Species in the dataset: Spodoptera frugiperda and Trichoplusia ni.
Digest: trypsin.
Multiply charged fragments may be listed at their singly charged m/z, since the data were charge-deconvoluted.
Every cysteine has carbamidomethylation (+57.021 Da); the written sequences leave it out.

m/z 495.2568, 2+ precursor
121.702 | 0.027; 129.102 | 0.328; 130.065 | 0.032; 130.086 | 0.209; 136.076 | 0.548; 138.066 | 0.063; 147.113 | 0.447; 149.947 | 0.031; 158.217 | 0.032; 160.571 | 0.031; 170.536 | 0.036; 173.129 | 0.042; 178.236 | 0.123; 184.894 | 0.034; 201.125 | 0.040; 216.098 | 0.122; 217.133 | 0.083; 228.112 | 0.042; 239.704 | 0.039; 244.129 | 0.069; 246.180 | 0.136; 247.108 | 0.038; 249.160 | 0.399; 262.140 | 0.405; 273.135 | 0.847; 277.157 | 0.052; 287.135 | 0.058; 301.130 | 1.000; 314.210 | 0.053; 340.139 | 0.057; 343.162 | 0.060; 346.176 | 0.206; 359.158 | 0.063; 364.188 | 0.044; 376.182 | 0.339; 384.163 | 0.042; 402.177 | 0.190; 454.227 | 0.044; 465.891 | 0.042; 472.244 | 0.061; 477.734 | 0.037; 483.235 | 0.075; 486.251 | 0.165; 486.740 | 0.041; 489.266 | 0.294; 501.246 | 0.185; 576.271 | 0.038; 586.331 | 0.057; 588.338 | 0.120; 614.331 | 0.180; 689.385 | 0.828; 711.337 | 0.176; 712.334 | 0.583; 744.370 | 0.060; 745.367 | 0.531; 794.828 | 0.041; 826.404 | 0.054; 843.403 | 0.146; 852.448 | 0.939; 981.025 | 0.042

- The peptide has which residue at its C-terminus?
  That is lysine (K).

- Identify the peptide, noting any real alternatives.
  - HYTVLNDK [0.99]

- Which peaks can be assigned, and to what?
  y1-H2O 129.102 | y1-NH3 130.086 | imm Y 136.076 | y1 147.113 | int(TV-CO) 173.129 | int(TV) 201.125 | y2-H2O 244.129 | y2 262.140 | a2 273.135 | b2 301.130 | int(TVL) 314.210 | int(LND) 343.162 | int(YTV-H2O) 346.176 | y3-NH3 359.158 | int(YTV) 364.188 | y3 376.182 | b3-H2O 384.163 | b3 402.177 | y4-NH3 472.244 | b4-H2O 483.235 | p-H2O++ 486.251 | p-NH3++ 486.740 | y4 489.266 | b4 501.246 | a5 586.331 | y5 588.338 | b5 614.331 | y6 689.385 | b7 843.403 | y7 852.448

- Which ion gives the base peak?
  m/z 301.130 corresponds to b2, i.e. the first 2 residues (HY), charge 1+.

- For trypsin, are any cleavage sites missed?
  Missed cleavages: none.